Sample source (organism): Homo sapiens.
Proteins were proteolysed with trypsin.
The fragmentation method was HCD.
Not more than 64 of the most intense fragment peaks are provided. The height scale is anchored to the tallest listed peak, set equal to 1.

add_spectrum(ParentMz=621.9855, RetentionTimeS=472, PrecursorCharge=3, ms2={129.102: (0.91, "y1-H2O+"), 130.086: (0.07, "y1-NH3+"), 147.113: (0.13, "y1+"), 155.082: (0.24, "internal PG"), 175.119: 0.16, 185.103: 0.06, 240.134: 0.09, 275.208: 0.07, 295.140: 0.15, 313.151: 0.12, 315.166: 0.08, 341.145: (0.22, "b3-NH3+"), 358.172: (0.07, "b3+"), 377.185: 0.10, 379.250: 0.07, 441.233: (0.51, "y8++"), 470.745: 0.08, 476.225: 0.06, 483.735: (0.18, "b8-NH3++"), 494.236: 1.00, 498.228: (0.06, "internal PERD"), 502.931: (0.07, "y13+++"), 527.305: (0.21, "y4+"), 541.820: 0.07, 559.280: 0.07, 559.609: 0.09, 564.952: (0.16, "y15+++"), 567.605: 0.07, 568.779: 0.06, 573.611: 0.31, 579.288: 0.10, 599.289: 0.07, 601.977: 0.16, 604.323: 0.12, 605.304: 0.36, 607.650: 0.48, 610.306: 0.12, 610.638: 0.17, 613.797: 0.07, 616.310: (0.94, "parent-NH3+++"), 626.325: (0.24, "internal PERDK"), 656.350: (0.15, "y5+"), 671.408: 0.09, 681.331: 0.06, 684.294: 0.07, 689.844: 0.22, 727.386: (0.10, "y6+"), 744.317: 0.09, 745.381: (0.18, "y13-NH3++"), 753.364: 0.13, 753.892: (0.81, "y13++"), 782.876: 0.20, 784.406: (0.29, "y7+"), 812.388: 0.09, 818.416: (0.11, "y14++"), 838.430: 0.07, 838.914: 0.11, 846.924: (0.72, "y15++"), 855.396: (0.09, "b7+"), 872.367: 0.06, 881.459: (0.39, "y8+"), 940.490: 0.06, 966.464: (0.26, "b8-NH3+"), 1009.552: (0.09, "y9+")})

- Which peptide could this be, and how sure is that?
  [+43.0058]-KGEPERDKPGAESHRK
Probability correct: 0.99